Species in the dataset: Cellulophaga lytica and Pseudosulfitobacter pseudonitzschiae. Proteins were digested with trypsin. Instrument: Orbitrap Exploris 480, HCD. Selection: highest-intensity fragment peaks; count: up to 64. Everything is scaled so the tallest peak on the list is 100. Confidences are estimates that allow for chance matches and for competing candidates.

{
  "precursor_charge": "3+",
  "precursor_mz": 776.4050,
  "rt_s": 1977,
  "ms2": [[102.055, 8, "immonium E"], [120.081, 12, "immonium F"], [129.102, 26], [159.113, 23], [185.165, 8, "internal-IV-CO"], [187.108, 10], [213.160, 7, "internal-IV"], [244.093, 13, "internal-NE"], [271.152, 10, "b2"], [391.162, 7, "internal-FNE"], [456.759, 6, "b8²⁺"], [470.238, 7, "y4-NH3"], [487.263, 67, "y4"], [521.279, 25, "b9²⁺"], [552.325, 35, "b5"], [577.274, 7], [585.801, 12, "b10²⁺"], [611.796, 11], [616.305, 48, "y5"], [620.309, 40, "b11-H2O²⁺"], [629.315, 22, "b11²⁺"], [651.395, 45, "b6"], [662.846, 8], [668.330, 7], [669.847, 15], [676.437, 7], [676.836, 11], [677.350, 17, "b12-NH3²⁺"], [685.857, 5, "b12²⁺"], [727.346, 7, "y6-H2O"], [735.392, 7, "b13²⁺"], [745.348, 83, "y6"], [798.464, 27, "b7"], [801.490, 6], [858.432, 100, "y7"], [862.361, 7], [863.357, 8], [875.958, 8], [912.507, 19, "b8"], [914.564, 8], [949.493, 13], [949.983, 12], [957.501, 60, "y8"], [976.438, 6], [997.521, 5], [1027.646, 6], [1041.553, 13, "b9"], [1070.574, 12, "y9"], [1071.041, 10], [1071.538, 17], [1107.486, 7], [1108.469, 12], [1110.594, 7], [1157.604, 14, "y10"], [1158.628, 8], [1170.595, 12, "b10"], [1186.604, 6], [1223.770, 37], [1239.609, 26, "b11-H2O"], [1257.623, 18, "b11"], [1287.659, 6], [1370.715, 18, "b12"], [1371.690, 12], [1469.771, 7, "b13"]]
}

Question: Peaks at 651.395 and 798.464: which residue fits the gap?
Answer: The residue matching the gap of 147.069 is phenylalanine (F), residue mass 147.068.

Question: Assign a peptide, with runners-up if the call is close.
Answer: NRPAIVFNEESLVLEEPNTR
Estimated confidence: 0.99

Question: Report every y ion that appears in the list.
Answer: y4, y5, y6, y7, y8, y9 and y10.